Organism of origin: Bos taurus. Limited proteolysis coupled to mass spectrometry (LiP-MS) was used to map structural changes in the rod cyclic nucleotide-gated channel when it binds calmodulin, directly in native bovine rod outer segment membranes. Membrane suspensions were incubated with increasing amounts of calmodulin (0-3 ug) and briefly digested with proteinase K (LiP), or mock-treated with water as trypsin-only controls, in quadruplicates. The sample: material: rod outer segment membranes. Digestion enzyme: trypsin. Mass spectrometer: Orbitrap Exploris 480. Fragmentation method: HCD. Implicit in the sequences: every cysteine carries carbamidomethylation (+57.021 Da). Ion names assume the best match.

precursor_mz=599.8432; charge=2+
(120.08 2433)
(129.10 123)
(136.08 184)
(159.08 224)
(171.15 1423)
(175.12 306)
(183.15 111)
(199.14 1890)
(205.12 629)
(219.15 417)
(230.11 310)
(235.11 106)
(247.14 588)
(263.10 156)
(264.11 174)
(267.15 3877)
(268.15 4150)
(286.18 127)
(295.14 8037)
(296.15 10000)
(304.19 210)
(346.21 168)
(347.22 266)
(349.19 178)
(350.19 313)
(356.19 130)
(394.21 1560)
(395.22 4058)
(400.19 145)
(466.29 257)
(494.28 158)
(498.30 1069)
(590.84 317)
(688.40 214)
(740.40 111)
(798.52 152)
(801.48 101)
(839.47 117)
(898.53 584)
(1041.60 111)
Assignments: 159.08: b2 | 230.11: b3 | 590.84: precursor-H2O++ | 688.40: y6 | 801.48: y7 | 898.53: y8
Candidate: TGAAPIIDVVRS (prob. 75%)
Measured neutral mass: 1197.672 Da